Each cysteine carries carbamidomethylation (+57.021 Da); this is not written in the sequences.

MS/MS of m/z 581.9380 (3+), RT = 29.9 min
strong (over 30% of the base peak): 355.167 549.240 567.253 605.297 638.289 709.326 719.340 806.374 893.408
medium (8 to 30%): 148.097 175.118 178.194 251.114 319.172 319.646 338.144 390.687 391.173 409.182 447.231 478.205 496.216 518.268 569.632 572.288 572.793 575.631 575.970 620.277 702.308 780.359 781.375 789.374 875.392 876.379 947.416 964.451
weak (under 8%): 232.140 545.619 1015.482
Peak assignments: 175.118 = y1 | 232.140 = y2 | 319.172 = y3 | 447.231 = y4 | 518.268 = y5 | 605.297 = y6 | 719.340 = y7 | 806.374 = y8 | 893.408 = y9 | 964.451 = y10 | 251.114 = b2 | 338.144 = b3 | 409.182 = b4 | 496.216 = b5 | 567.253 = b6 | 638.289 = b7 | 319.646 = b7(2+) | 709.326 = b8 | 355.167 = b8(2+) | 780.359 = b9 | 390.687 = b9(2+) | 702.308 = y7-17 | 875.392 = y9-18 | 876.379 = y9-17 | 947.416 = y10-17 | 391.173 = b4-18 | 478.205 = b5-18 | 549.240 = b6-18 | 620.277 = b7-18
Sequence: (+42.01)-AHSASAAAAASSNSAQSGR, probability 0.99
PTMs: acetylation on the N-terminus; Calculated monoisotopic mass: 1742.7932 Da; Mass error: -0.6 ppm; Backbone bonds with an ion: 17 of 18; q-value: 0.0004; Precursor neutral mass: 1742.792 Da; Order taken from the database: A1-H2

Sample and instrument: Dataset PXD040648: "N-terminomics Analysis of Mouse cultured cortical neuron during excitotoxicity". Sample: Mus musculus. Cleavage enzyme: trypsin. Note that the data were acquired on LTQ Orbitrap with HCD fragmentation.